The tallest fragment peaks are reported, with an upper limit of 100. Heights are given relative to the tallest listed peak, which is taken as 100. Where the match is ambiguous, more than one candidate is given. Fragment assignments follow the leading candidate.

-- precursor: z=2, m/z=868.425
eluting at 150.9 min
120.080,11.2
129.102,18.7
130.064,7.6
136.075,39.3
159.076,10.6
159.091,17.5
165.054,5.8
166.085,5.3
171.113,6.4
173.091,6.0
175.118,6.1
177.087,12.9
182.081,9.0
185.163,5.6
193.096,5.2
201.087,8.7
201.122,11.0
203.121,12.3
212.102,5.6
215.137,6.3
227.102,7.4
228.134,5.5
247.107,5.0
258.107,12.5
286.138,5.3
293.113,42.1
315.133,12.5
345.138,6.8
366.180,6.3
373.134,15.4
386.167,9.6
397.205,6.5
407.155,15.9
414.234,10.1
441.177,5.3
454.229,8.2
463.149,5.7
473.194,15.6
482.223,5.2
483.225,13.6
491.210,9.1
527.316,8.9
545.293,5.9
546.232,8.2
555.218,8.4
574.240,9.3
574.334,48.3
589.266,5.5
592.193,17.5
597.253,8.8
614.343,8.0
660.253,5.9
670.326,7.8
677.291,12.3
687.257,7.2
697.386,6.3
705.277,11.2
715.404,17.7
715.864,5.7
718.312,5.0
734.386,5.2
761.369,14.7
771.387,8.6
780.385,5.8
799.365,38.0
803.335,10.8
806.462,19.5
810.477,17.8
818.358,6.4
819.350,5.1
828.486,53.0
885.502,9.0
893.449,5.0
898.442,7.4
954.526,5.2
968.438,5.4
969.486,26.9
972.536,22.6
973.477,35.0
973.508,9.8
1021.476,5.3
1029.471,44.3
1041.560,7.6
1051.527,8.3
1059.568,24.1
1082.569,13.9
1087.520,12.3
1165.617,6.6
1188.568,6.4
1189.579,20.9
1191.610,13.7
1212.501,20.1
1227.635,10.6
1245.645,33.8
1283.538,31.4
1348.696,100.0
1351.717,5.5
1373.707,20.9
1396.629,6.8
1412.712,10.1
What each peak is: {"y(2)-H2O": 159.076, "Imm-W": 159.091, "y(2)": 177.087, "int. GEA": 258.107, "int. GDL": 286.138, "y(4)-H2O": 345.138, "int. QGEA": 386.167, "b(4)-NH3": 397.205, "b(4)": 414.234, "y(5)-H2O": 473.194, "y(5)": 491.210, "b(5)": 527.316, "b(6)": 614.343, "y(6)-NH3": 660.253, "y(6)": 677.291, "b(7)-H2O": 697.386, "b(7)": 715.404, "b(14)++": 715.864, "b(15)-H2O++": 771.387, "b(15)++": 780.385, "b(8)-H2O": 810.477, "b(8)": 828.486, "b(9)": 885.502, "b(10)-H2O": 954.526, "b(10)": 972.536, "b(11)-H2O": 1041.560, "b(11)": 1059.568, "b(12)-H2O": 1227.635, "b(12)": 1245.645, "b(13)": 1373.707, "b(14)-H2O": 1412.712}
Peptide candidates: {"LKGDLSTIGSSWQGEAS": "90%"}
Monoisotopic mass: 1734.8424 Da | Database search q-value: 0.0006 | From protein: ESAT-6-like protein (APY09_04240, A0A0V8RZP9) | Taxon: Schaalia odontolytica

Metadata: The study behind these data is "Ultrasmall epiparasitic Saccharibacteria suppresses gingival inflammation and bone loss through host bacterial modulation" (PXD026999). Taxon: Schaalia odontolytica. Sample conditions: material: cell wall; medium: brain heart infusion (BHI) broth; time: 24 h growth; extract: mutanolysin-released cell wall proteins. Proteins were cut into peptides with trypsin. Run on Orbitrap Fusion.